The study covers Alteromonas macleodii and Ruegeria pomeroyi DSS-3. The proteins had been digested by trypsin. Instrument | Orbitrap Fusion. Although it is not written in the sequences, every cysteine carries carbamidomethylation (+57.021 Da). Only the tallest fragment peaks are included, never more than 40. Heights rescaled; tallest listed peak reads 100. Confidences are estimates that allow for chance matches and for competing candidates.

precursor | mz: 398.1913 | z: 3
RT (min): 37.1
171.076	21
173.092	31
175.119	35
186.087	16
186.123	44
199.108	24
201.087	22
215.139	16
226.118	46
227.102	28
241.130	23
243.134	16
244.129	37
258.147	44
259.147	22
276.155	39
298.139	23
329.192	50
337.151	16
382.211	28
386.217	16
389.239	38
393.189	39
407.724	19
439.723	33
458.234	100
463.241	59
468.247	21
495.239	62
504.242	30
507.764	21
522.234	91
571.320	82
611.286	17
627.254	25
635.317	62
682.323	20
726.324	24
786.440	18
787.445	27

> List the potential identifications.
GGAEDKIEAM[+15.9949]R
ID confidence: 99%

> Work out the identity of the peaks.
458.234 y4-64, 522.234 y4, 571.320 y5-64, 635.317 y5, 495.239 y8-18^2+, 329.192 y3-64, 393.189 y3, 175.119 y1, 439.723 y7^2+, 504.242 y8^2+, 382.211 y6^2+, 407.724 y7-64^2+, 186.087 b3

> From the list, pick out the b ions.
b3.

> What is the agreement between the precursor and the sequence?
theoretical_mz=398.1924; error=-2.8 ppm.

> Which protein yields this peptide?
Succinate--CoA ligase [ADP-forming] subunit alpha (sucD, Q5LXC5, Ruegeria pomeroyi), residues 261 to 271.